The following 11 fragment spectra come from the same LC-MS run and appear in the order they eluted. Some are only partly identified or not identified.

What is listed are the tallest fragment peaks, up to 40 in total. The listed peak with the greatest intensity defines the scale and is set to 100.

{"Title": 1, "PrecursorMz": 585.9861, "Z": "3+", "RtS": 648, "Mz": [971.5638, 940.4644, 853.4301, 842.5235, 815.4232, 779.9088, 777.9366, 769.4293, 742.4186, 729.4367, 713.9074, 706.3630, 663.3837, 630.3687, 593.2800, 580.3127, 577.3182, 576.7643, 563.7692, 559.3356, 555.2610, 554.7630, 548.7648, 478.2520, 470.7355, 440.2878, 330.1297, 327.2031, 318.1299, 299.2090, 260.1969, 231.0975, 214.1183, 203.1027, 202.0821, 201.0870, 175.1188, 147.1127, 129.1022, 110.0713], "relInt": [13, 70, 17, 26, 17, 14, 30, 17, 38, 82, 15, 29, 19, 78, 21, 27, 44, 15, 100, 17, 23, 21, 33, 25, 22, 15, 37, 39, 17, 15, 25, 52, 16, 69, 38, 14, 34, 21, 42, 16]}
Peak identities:
175.12 → y1+
663.38 → y10++
713.91 → y11++
742.42 → y12++
777.94 → y13++
202.08 → b2+
769.43 → y13-NH3++
580.31 → precursor-NH3+++
Best hit: SNAGTC(+71.04)INQRPIVRR
Reliability: 35%

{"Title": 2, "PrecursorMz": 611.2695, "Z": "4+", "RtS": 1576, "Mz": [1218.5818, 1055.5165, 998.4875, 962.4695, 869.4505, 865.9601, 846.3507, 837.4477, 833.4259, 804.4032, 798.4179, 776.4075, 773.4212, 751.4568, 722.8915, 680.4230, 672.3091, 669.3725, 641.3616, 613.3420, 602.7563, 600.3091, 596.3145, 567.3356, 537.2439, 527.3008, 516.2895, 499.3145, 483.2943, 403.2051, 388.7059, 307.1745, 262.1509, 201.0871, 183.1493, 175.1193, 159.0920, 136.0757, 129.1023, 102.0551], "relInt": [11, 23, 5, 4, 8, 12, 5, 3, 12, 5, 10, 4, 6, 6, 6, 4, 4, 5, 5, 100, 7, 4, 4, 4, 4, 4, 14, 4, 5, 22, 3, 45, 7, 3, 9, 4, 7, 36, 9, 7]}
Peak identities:
175.12 → y1+
262.15 → y2+
672.31 → y6+
846.35 → y7+
537.24 → y9++
602.76 → y10++
600.31 → b6+
804.40 → b8+
776.41 → a8+
Best hit: GTIRGDFGTDSMMNIC(+71.04)HASDSR
Reliability: 40%

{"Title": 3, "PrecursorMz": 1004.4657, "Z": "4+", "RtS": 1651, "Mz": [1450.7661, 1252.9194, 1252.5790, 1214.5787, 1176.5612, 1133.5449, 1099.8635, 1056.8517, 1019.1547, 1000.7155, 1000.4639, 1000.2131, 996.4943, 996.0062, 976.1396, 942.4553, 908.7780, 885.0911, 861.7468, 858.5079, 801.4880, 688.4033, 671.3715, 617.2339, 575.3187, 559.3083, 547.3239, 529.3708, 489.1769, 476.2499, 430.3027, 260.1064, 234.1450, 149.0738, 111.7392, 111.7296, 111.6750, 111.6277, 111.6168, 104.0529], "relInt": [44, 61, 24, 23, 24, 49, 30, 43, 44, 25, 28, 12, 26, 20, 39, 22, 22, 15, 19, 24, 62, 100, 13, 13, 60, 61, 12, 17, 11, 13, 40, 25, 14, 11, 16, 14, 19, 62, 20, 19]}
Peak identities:
996.01 → y17++
885.09 → y24+++
908.78 → y25+++
942.46 → y26+++
976.14 → y27+++
1019.15 → y28+++
1056.85 → y29+++
1099.86 → y30+++
1133.54 → y31+++
1252.58 → y34+++
260.11 → b2+
489.18 → b4+
617.23 → b5+
1000.21 → precursor-NH3++++
104.05 → immonium M
1000.46 → precursor-NH3++++ 13C
1000.72 → precursor-NH3++++ 13C2
1252.92 → y34+++ 13C
Best hit: MQDNQTELETTAAANDTSCSC(+71.04)PSARELAVTRFQQAR
Reliability: 30%

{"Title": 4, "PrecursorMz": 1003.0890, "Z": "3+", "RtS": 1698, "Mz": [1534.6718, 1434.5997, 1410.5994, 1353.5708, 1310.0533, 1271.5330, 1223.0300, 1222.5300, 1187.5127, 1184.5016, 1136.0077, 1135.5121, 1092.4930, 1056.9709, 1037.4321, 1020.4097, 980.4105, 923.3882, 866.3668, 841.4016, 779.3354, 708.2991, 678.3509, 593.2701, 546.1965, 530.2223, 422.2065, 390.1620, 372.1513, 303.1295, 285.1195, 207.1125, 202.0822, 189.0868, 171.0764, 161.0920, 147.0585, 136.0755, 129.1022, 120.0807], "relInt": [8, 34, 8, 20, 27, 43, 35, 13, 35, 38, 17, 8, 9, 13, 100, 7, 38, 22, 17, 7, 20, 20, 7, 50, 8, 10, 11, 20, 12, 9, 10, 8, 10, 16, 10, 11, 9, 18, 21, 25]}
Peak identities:
422.21 → y4+
593.27 → y6+
708.30 → y7+
779.34 → y8+
866.37 → y9+
923.39 → y10+
980.41 → y11+
1037.43 → y12+
1184.50 → y13+
1271.53 → y14+
1434.60 → y15+
1135.51 → y23++
1222.53 → y25++
189.09 → b2+
303.13 → b3+
390.16 → b4+
129.10 → y1-H2O+
1020.41 → y12-NH3+
171.08 → b2-H2O+
285.12 → b3-H2O+
372.15 → b4-H2O+
546.20 → b5-H2O+
161.09 → a2+
202.08 → internal-NS
120.08 → immonium F
136.08 → immonium Y
1136.01 → y23++ 13C
1223.03 → y25++ 13C
Best hit: STNSC(+71.04)ACSASTDKFVYSFGGGSADGNGSMK
Reliability: 70%

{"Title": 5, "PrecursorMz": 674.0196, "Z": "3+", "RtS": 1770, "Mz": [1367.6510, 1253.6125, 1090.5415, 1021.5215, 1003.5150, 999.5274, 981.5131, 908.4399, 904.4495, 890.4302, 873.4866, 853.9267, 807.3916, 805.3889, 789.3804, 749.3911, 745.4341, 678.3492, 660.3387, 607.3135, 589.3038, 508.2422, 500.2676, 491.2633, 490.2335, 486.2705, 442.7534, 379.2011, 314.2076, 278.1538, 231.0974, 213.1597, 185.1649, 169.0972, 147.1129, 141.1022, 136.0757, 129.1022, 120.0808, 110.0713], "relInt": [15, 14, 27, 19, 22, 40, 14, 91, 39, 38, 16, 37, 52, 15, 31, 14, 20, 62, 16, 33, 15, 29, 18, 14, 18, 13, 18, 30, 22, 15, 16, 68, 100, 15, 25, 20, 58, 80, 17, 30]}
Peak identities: -
Best hit: unknown

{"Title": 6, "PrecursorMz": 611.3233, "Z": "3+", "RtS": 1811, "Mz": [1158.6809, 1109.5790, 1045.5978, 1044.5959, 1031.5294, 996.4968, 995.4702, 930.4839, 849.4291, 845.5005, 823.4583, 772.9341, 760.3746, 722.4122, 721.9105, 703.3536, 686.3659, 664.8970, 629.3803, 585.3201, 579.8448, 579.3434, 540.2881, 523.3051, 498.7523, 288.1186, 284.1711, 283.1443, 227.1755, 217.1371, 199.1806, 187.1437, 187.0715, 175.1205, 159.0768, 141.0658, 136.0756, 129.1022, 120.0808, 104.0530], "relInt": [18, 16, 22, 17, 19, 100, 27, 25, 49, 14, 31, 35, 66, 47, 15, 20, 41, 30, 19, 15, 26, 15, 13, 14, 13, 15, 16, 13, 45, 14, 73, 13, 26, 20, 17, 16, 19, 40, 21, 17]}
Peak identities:
175.12 → y1+
845.50 → y6+
1045.60 → y8+
523.31 → y8++
1158.68 → y9+
579.84 → y9++
629.38 → y10++
664.90 → y11++
722.41 → y12++
772.93 → y13++
823.46 → y14++
187.07 → b2+
288.12 → b3+
159.08 → a2+
Best hit: ADTTDAVLAQ(+0.98)WDKIKR
Reliability: 95%
Precursor error: +0.3 ppm
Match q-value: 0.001
Source protein: MazG family protein (Amuc_0571, B2UPD1)

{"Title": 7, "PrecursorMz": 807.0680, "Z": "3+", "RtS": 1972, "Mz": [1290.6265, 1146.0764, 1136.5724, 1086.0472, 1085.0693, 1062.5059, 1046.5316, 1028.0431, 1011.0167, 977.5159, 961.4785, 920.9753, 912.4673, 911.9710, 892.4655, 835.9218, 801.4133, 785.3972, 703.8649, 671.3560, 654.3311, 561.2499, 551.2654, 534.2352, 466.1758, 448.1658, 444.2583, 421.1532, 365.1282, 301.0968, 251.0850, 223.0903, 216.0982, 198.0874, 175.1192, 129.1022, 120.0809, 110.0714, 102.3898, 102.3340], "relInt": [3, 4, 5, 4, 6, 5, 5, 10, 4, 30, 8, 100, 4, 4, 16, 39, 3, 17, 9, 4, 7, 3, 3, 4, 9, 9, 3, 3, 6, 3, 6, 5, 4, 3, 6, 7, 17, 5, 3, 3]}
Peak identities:
175.12 → y1+
444.26 → y4+
654.33 → y11++
703.86 → y12++
785.40 → y13++
835.92 → y14++
892.47 → y15++
920.98 → y16++
977.52 → y17++
1028.04 → y18++
1085.07 → y19++
1136.57 → y20++
251.09 → b2+
365.13 → b3+
466.18 → b4+
1290.63 → y11-NH3+
911.97 → y16-H2O++
912.47 → y16-NH3++
448.17 → b4-H2O+
561.25 → b5-H2O+
223.09 → a2+
198.09 → internal-NT-H2O
216.10 → internal-NT
120.08 → immonium F
Best hit: FCNTLGLTYVSC(+71.04)SPYRVPTAR
Reliability: 65%

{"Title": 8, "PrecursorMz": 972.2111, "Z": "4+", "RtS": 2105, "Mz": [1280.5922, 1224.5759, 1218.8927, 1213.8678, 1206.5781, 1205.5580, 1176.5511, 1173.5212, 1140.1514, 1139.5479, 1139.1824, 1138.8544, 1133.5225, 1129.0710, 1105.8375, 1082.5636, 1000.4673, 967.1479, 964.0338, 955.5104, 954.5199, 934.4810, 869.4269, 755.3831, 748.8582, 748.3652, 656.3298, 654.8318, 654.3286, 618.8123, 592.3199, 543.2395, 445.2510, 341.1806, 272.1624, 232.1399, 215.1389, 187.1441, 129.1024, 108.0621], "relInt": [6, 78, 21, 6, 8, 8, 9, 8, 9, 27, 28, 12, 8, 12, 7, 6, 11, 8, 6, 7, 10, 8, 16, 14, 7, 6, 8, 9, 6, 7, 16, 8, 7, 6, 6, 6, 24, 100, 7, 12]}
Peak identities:
232.14 → y2+
445.25 → y4+
592.32 → y5+
755.38 → y6+
869.43 → y7+
1173.52 → y21++
1105.84 → y31+++
1138.85 → y32+++
1176.55 → y33+++
1205.56 → y34+++
1224.58 → y35+++
215.14 → b2+
272.16 → b3+
934.48 → b19++
1129.07 → b22++
1218.89 → b35+++
108.06 → y2-NH3++
341.18 → b4-H2O+
187.14 → a2+
1139.18 → y32+++ 13C
Best hit: TIGSIVTRAEQGNGGVNGRPEYPCVGT(-18.01)ACM(+15.99)NYFNVGR
Reliability: 30%

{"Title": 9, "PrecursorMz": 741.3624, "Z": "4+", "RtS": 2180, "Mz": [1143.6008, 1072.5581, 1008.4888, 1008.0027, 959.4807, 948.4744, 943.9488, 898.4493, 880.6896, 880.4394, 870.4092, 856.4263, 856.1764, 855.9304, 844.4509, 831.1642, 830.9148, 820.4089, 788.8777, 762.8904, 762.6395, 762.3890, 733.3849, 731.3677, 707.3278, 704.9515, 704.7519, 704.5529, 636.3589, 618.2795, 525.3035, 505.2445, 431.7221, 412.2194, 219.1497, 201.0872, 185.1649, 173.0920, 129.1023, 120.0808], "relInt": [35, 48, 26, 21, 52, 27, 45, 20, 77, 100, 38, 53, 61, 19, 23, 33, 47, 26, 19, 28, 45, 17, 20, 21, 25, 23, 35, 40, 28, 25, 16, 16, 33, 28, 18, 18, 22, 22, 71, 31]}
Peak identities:
431.72 → y6++
618.28 → y9++
788.88 → y12++
870.41 → y13++
943.95 → y14++
707.33 → b6+
820.41 → b7+
948.47 → b8+
120.08 → immonium F
Best hit: SRFMNALQKFYLLDEEDYPC(+71.04)RPR
Reliability: 35%

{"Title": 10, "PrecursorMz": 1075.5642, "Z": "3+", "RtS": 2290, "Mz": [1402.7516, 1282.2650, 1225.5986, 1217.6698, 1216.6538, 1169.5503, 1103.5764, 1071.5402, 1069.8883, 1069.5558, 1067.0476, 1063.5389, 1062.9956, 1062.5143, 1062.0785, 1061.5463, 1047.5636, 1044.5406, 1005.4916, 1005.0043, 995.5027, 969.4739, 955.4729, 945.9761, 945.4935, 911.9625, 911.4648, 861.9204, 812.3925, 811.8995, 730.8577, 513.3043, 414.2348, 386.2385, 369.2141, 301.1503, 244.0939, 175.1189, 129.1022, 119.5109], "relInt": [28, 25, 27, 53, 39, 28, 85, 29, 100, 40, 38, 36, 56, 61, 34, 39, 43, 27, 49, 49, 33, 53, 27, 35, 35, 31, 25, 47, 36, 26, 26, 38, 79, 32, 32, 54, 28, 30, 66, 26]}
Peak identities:
175.12 → y1+
945.49 → y9+
1103.58 → y11+
1216.65 → y12+
1402.75 → y14+
811.90 → b13++
945.98 → b16-NH3++
995.50 → b17-NH3++
Best hit: MREYKPYTSGFVYVVSVLGTTGGKANLER selected as M+2
Reliability: 60%

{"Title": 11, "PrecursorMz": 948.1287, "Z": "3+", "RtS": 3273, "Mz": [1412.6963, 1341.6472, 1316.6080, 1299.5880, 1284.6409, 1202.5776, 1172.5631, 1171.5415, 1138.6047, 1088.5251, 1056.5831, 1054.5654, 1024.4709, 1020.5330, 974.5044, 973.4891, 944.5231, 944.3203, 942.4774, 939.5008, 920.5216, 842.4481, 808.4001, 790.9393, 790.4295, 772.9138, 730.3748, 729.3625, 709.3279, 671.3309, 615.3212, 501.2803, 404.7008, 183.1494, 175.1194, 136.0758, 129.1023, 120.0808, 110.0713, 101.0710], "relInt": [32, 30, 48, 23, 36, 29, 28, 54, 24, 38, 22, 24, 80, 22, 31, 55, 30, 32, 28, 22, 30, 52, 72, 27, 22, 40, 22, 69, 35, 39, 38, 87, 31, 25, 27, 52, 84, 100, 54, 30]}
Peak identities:
175.12 → y1+
501.28 → y5+
615.32 → y6+
729.36 → y7+
842.45 → y8+
973.49 → y9+
1088.53 → y10+
1202.58 → y11+
1316.61 → y12+
709.33 → b7+
808.40 → b8+
404.70 → b8++
1024.47 → b10+
1171.54 → b11+
1284.64 → b12+
1341.65 → b13+
671.33 → b13++
1412.70 → b14+
1299.59 → y12-NH3+
101.07 → immonium Q
110.07 → immonium H
120.08 → immonium F
Best hit: HGSIDQAVTDFLGALNNDMLNNPSAAR selected as M+1
Reliability: 99%
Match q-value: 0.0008
Source protein: Outer membrane autotransporter barrel domain protein (Amuc_0584, B2UPE4)

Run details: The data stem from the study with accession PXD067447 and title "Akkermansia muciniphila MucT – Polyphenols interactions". In terms of species, the sample is from Akkermansia muciniphila ATCC BAA-835. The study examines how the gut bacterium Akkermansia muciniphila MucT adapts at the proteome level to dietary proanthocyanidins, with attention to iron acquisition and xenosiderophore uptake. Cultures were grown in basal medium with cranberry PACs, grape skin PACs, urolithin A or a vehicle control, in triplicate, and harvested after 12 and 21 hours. Experimental condition: strain: MucT (ATCC BAA-835); material: cells; medium: basal medium; treatment: vehicle control; time: 12 h. The protein sample was treated with trypsin for digestion. The measurements used Orbitrap Exploris 480 as the mass spectrometer and HCD for fragmentation.